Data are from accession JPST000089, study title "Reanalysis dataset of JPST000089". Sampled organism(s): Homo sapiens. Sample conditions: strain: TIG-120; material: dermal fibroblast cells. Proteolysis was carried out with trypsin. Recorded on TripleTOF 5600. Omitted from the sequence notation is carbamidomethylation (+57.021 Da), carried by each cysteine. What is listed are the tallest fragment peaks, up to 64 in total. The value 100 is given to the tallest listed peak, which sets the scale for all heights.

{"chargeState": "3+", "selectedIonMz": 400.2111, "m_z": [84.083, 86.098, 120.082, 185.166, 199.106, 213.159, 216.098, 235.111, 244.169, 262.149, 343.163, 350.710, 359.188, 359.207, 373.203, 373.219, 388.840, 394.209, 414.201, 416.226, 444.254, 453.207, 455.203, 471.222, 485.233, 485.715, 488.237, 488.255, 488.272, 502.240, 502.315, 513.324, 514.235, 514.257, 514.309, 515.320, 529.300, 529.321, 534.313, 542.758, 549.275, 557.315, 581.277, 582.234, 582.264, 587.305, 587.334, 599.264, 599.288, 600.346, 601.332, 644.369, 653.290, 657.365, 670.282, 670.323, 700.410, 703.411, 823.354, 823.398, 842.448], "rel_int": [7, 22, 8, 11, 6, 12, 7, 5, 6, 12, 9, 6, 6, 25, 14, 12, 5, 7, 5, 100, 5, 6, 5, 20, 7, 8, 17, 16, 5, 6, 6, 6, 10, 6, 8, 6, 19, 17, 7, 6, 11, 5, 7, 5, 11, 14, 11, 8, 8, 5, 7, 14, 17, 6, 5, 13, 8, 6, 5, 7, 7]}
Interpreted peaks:
| m/z | ion |
|---|---|
| 262.149 | y2 +SR |
| 359.207 | y3 +P |
| 416.226 | y4 +G |
| 529.300 | y5 +I |
| 600.346 | y6 +A |
| 657.365 | y7 +G |
| 842.448 | y9 +NA |
| 471.222 | b4 |
| 599.288 | b6 +AG |
| 670.323 | b7 +A |
| 453.207 | b4-18 |
| 581.277 | b6-18 |
| 653.290 | b7-17 |
| 823.398 | b9-17 |
| 394.209 | precursor-18(3+) |
| 343.163 | int(VEN) |
| 414.201 | int(VENA) |
| 86.098 | imm(L/I) |
Peptide call: QVENAGAIGPSR
Probability: 99%
Mass error: +1.1 ppm | Bond coverage: 8 of 11 | Residues the ladder does not order: Q1-E3, S11-R12